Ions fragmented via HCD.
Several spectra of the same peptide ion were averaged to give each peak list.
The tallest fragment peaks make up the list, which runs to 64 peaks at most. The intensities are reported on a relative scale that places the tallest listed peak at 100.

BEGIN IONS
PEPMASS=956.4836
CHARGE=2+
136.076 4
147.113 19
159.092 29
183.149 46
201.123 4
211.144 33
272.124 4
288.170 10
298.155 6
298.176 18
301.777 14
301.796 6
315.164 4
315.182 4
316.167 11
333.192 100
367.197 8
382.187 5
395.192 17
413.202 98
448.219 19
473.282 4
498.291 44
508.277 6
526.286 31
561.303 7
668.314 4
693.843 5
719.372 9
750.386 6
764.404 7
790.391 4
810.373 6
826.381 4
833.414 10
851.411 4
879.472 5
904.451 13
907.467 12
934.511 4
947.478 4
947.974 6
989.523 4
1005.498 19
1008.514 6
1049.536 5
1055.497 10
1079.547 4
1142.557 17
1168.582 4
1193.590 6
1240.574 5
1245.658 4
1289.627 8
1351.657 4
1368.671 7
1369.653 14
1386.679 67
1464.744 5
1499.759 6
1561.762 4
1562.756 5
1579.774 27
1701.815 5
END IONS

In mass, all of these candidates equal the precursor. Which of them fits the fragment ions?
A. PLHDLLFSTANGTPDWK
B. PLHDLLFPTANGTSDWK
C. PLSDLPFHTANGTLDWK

Answer: C
Matched b and y fragment ions: 9 for A, 9 for B and 28 for C.

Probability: 99%
Labelled peaks: y1 = 147.113, y2 = 333.192, y3 = 448.219, y4 = 561.303, y6 = 719.372, y7 = 833.414, y8 = 904.451, y9 = 1005.498, y10 = 1142.557, y11 = 1289.627, y12 = 1386.679, y12^2 = 693.843, y13 = 1499.759, y13^2 = 750.386, y15 = 1701.815, y15^2 = 851.411, b2 = 211.144, b3 = 298.176, b4 = 413.202, b5 = 526.286, b8 = 907.467, b9 = 1008.514, b10 = 1079.547, b11 = 1193.590, b13 = 1351.657, b14 = 1464.744, b15 = 1579.774, b15^2 = 790.391, y2-H2O = 315.182, y2-NH3 = 316.167, y12-H2O = 1368.671, y12-NH3 = 1369.653, b4-H2O = 395.192, b5-H2O = 508.277, b15-H2O = 1561.762, b15-NH3 = 1562.756, a2 = 183.149, a5 = 498.291, a8 = 879.472, parent-H2O^2 = 947.478, parent-NH3^2 = 947.974, internal LS = 201.123, internal PFH = 382.187, internal PFHTAN = 668.314, imm. W = 159.092